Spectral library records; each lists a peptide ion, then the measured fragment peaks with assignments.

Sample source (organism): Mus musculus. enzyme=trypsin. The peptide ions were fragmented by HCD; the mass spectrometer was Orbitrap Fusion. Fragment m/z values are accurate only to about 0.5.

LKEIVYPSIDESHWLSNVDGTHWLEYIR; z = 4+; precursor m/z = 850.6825
940.3 ... 100, 886.3 ... 66
885.5 ... 66 "y22^3+", 1327.9 ... 47 "y22^2+"
129.1 ... 43, 1328.8 ... 33
973.1 ... 28 "y24^3+", 242.2 ... 23 "b2"
822.8 ... 23, 986.5 ... 23
371.3 ... 16 "b3", 1054.3 ... 15
1053.7 ... 14 "y26^3+", 879.6 ... 12 "y6"
342.2 ... 12, 1011.3 ... 12
1016.3 ... 12 "y7", 587.8 ... 11 "y9^2+"
928.5 ... 11, 945.1 ... 10 "y15^2+"
588.5 ... 10, 1410.3 ... 10
1008.1 ... 10, 243.1 ... 10
1010.6 ... 10 "y25^3+", 1409.4 ... 10 "y23^2+"
973.9 ... 9, 746.5 ... 9 "b6"
583.4 ... 9 "b5", 484.3 ... 7 "b4"
1279.9 ... 7, 1113.7 ... 7 "b19^2+"
136.1 ... 7 "Imm-Y", 509.0 ... 7 "y7^2+"
399.4 ... 6, 748.5 ... 6
1179.3 ... 6 "y19^2+", 747.5 ... 6 "b6 13C"
1319.6 ... 5, 286.2 ... 5
324.2 ... 5, 796.0 ... 5
215.3 ... 5, 1188.4 ... 4
693.4 ... 4 "y5", 1458.9 ... 4 "y24^2+"
795.4 ... 4, 1285.6 ... 4
213.2 ... 4, 1121.8 ... 4 "y18^2+"
1184.4 ... 4, 470.3 ... 4
372.3 ... 4 "b3 13C", 705.1 ... 4
130.2 ... 4, 1108.9 ... 4
1318.8 ... 4 "y22-H2O^2+", 235.2 ... 4
699.5 ... 4, 1289.6 ... 4 "y10"
159.2 ... 4 "Imm-W", 185.1 ... 3
675.6 ... 3, 175.2 ... 3 "y1"
Match confidence: very high, 99%